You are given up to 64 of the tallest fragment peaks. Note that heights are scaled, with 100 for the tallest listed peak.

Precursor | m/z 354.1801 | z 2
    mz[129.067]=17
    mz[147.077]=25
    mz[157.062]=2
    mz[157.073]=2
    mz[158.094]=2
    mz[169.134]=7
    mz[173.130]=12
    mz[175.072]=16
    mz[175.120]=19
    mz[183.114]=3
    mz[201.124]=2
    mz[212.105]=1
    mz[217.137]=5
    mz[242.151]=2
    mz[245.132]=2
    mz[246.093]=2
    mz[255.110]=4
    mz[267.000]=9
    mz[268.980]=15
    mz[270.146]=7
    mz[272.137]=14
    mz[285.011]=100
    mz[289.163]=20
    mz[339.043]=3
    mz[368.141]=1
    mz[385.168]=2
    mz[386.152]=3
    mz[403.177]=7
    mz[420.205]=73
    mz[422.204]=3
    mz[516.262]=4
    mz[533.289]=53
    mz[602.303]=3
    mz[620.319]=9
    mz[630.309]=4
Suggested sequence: SSLMNR
Probability: 0.98
Could also be: none in contention
Modifications: none; Calculated monoisotopic mass: 706.3432 Da; Mass error: +3.4 ppm; Explained intensity: 61%; Observed mass: 706.346 Da; Residues the ladder does not order: none
Ion assignments:
147.08 → a2
157.06 → b2-H2O
158.09 → y1-NH3
173.13 → int(SL-CO)
175.07 → b2
175.12 → y1
183.11 → int(SL-H2O)
201.12 → int(SL)
217.14 → int(LM-CO)
245.13 → int(LM)
246.09 → int(MN)
270.15 → b3-H2O
272.14 → y2-NH3
289.16 → y2
403.18 → y3-NH3
420.21 → y3
516.26 → y4-NH3
533.29 → y4
620.32 → y5

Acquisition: The sample originates from Homo sapiens. Digestion protease: trypsin. Fragmentation was carried out by HCD.